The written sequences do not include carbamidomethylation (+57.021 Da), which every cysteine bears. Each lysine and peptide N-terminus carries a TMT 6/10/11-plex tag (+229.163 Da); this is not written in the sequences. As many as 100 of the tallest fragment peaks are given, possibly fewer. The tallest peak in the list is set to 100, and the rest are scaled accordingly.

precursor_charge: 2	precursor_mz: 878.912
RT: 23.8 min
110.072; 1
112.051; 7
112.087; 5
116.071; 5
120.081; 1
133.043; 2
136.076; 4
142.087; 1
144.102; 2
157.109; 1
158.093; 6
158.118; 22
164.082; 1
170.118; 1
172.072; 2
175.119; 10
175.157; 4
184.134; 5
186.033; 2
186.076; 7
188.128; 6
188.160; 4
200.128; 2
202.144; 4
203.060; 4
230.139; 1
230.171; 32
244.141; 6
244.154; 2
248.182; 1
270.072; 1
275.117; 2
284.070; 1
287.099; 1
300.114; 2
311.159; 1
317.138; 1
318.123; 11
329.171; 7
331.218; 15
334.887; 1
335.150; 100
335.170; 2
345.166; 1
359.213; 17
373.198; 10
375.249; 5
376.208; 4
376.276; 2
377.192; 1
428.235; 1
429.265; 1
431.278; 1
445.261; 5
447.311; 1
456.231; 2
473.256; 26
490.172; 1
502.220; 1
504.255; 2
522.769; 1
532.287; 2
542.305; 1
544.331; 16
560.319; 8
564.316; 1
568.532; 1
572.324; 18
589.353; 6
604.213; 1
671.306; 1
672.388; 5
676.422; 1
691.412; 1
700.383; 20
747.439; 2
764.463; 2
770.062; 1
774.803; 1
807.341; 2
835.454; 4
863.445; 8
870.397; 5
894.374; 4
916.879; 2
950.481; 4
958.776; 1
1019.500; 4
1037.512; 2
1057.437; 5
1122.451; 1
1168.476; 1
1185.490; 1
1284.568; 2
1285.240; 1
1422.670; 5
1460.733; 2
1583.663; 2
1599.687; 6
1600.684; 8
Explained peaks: 175.119 -> y1 +R | 335.150 -> y2 +C | 807.341 -> y7 | 894.374 -> y8 +S | 1057.437 -> y9 +Y | 1185.490 -> y10 +Q | 1284.568 -> y11 +V | 359.213 -> b1 +E | 473.256 -> b2 +N | 572.324 -> b3 +V | 700.383 -> b4 +Q | 863.445 -> b5 +Y | 950.481 -> b6 +S | 1037.512 -> b7 +S | 1422.670 -> b11 | 157.109 -> y1-H2O | 158.093 -> y1-NH3 | 317.138 -> y2-H2O | 318.123 -> y2-NH3 | 490.172 -> y4-NH3 | 604.213 -> y5-NH3 | 1168.476 -> y10-NH3 | 456.231 -> b2-NH3 | 1019.500 -> b7-H2O | 331.218 -> a1 | 445.261 -> a2 | 544.331 -> a3 | 672.388 -> a4 | 835.454 -> a5 | 870.397 -> p-NH3++ | 172.072 -> internal NG | 287.099 -> internal NGD | 112.087 -> imm R-NH3 | 133.043 -> imm C(cam) | 136.076 -> imm Y | 230.171 -> intact tag
Rank 1: ENVQYSSVNGDCR
Reliability: 0.99
Molecular formula: C68[13C]4H114N21[15N]O27S
Calculated monoisotopic mass: 1755.8049 Da
Explained intensity: 64%
From protein: Tumor-associated glycoprotein E4 (Pvr, Q60977)
Protein positions: 394-406
Order not fixed by the main ion series: V8-D11

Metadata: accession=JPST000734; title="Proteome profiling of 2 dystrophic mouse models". In terms of species, the sample is from Mus musculus. The sample: strain: C57BL/6 background; material: tibialis anterior muscle; health: mixed: healthy and Duchenne muscular dystrophy models; multiplexed genotypes: wild type, mdx, mdx52 (3 mice each); fraction: IEF fraction 29. Digestion enzyme: trypsin. Setup: Q Exactive, HCD.